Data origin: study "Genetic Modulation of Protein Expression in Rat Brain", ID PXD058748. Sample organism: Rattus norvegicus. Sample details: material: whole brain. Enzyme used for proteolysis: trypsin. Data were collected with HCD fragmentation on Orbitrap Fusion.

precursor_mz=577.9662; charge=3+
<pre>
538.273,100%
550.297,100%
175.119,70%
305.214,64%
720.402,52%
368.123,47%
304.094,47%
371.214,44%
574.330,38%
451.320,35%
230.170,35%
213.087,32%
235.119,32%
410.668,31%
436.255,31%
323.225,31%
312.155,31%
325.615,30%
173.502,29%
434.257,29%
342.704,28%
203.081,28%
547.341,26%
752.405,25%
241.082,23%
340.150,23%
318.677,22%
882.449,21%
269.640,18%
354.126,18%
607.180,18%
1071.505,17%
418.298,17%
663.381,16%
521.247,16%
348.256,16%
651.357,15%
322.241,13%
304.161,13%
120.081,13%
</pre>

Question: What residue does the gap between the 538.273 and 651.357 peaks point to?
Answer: Spacing 113.084 -> leucine or isoleucine (L/I), residue mass 113.084.

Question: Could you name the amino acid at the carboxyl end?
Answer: Arginine, R.

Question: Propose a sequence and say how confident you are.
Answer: (tmtpro)-MNIGMETLPHER, 99%

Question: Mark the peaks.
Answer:
m/z 538.273: y(4)
m/z 550.297: b(2)
m/z 175.119: y(1)
m/z 305.214: tag ion
m/z 720.402: b(4)
m/z 436.255: b(1)
m/z 752.405: y(6)
m/z 269.640: y(4)^2
m/z 663.381: b(3)
m/z 521.247: y(4)-NH3
m/z 651.357: y(5)
m/z 304.161: y(2)

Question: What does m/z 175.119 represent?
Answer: The peak at m/z 175.119 is the ion y(1), which here means the last residue (R), charge 1+.

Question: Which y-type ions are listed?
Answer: y1, y2, y4, y5 and y6.

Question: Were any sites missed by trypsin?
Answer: No, none.

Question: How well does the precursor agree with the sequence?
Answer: The m/z calculates to 577.9662, so the error is 0.0 ppm.